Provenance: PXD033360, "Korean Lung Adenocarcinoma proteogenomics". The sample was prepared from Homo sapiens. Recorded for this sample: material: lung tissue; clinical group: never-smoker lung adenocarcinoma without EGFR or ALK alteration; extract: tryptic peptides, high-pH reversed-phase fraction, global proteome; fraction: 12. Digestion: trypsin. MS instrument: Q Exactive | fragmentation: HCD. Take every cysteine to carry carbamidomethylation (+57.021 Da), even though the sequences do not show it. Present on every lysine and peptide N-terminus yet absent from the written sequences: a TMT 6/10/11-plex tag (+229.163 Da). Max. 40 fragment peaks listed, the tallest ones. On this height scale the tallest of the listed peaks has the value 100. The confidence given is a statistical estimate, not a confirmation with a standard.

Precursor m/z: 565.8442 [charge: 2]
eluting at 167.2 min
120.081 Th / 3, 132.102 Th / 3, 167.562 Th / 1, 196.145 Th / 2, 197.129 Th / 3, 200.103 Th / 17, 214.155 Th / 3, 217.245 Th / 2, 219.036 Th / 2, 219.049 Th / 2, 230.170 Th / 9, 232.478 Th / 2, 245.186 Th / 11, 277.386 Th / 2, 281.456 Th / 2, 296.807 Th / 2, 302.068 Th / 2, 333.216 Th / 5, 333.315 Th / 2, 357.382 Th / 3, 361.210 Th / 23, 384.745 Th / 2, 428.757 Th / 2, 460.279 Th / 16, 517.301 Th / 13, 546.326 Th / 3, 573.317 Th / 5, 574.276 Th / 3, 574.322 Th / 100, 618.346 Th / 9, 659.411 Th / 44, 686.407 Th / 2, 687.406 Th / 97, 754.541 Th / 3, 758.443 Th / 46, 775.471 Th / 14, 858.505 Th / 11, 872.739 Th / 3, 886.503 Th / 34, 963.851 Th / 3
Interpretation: MVGGIAQII (99%)
Modifications: only the fixed ones
Formula: C48[13C]4H92N11[15N]O13S
Precursor error: +0.6 ppm
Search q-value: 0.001
Protein: Talin-1 (TLN1, Q9Y490)
Position in protein: 2494-2502
Taxon: Homo sapiens
Neutral mass: 1129.674 Da
Cleavage: one end was not made by the enzyme
Order not fixed by the main ion series: none
Peak annotations: y1 (132.10); y2 (245.19); b1 (361.21); b2 (460.28); b3 (517.30); b4 (574.32); b5 (687.41); b6 (758.44); b7 (886.50); a1 (333.22); a4 (546.33); a5 (659.41); a7 (858.51); int AQ (200.10); intact tag (230.17)